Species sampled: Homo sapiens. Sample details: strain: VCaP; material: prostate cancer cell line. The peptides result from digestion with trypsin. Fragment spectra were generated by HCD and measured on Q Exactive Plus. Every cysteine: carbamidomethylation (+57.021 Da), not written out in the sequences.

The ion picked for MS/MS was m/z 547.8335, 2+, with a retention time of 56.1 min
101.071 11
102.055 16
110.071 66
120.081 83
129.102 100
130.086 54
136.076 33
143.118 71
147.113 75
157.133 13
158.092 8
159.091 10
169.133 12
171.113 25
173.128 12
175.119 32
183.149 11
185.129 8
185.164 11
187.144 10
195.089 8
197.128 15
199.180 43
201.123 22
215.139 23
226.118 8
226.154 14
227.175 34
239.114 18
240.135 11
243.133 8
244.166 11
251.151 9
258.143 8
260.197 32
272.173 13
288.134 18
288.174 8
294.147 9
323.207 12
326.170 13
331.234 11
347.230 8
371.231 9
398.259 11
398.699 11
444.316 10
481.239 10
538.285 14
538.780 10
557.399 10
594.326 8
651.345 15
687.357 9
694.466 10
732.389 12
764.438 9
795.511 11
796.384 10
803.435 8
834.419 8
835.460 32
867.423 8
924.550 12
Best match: GLETHLIALK - 99%
Modified residues: none
Mass error: +2.6 ppm
Share of listed intensity explained: 47%
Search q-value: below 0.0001
Protein match: N-alpha-acetyltransferase 25, NatB auxiliary subunit (NAA25, Q14CX7)
Residues: 910-919
Protein's organism: Homo sapiens
Precursor neutral mass: 1093.652 Da
Order not shown by the fragments: G1-L2
Labelled peaks:
102.055 immonium E
110.071 immonium H
129.102 y1-18
130.086 y1-17
143.118 a2
147.113 y1
171.113 b2
260.197 y2
326.170 b6(2+)
331.234 y3
398.259 y7(2+)
444.316 y4
481.239 int LETH
557.399 y5
651.345 b6
694.466 y6
764.438 b7
795.511 y7
835.460 b8
924.550 y8